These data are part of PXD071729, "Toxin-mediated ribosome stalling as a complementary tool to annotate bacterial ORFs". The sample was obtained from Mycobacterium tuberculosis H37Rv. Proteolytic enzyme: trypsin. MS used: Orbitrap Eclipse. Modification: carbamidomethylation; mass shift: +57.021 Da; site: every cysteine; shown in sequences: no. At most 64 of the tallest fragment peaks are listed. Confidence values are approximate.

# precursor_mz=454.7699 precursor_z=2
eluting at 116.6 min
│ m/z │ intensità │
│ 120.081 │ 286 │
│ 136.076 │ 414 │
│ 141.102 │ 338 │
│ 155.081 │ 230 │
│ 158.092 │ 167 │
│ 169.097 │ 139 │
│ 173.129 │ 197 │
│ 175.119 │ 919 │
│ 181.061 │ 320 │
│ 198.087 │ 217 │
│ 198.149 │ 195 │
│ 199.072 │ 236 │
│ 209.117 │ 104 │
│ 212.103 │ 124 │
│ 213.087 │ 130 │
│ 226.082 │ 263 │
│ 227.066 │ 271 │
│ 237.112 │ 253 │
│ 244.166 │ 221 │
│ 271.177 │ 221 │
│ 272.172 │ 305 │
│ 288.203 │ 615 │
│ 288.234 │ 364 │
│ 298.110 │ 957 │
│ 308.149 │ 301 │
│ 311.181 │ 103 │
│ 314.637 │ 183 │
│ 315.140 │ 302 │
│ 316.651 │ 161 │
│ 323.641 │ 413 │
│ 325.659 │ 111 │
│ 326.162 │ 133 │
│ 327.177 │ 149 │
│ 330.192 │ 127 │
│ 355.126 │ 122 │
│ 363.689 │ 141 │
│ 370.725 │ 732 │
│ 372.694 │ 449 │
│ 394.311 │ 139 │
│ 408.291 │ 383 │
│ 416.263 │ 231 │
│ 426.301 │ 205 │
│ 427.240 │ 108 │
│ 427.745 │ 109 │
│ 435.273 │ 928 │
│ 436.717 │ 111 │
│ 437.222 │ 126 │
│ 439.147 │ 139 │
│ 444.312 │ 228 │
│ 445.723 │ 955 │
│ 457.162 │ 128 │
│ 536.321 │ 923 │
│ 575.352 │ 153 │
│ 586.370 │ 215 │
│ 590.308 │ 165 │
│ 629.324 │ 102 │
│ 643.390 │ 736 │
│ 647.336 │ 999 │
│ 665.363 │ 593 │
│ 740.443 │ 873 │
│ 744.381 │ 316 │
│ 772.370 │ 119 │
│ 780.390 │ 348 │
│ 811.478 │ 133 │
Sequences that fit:
1. PAPGGIGAIR	very high
Bonds covered: 7 of 9
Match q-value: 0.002
Protein: Conserved protein (Rv1919c, O53961)
Taxon: Mycobacterium tuberculosis
Observed mass: 907.525 Da
Termini: one end was not made by the enzyme
Residues the ladder does not order: G5-I6, G7-A8
Peak annotations: y1 at 175.119 | y2 at 288.203 | y4 at 416.263 | y6 at 586.370 | y7 at 643.390 | y8 at 740.443 | y8^2 at 370.725 | y9 at 811.478 | b2 at 169.097 | y1-NH3 at 158.092 | y2-NH3 at 271.177 | a2 at 141.102 | int PGG at 212.103